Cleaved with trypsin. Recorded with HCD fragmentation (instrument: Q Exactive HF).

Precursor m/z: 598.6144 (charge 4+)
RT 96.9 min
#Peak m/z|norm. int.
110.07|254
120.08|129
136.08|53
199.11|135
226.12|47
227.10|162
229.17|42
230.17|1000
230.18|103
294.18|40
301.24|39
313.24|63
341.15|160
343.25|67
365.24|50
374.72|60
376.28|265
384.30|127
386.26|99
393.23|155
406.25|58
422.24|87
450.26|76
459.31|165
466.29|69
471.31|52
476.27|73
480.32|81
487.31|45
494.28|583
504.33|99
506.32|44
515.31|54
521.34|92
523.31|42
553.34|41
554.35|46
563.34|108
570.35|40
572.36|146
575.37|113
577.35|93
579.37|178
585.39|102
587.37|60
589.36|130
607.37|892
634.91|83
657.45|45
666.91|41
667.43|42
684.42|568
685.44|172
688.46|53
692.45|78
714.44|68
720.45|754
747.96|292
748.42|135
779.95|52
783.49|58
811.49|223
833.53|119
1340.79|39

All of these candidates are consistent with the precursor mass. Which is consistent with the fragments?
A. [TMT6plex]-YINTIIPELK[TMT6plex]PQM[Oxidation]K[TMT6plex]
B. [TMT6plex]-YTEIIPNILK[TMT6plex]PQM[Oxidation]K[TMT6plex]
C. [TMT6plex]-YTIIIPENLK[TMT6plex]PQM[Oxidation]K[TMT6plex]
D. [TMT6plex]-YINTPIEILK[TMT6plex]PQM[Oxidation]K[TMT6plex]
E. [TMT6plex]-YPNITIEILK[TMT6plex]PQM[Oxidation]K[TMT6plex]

C; [TMT6plex]-YTIIIPENLK[TMT6plex]PQM[Oxidation]K[TMT6plex]. For the b and y ions, the match counts are 7 for A, 7 for B, 12 for C, 7 for D and 6 for E.

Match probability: 99%
Fragment ions: 230.17 -> tag ion | 607.37 -> b3 | 720.45 -> b4 | 494.28 -> b2 | 684.42 -> y4-CH4SO | 747.96 -> y9-CH4SO^2 | 376.28 -> y1 | 811.49 -> int. PENLK[TMT6plex] | 579.37 -> a3 | 459.31 -> y2-CH4SO | 341.15 -> int. PEN | 393.23 -> b1 | 748.42 -> y4 | 589.36 -> b3-H2O | 833.53 -> b5 | 585.39 -> int. NLK[TMT6plex] | 521.34 -> y5-CH4SO^2 | 634.91 -> y7-CH4SO^2 | 692.45 -> a4 | 476.27 -> b2-H2O | 466.29 -> a2 | 714.44 -> int. ENLK[TMT6plex] | 374.72 -> y4^2 | 587.37 -> y3-CH4SO | 136.08 -> immonium Y | 779.95 -> y9^2 | 365.24 -> a1 | 523.31 -> y2 | 553.34 -> y5^2 | 666.91 -> y7^2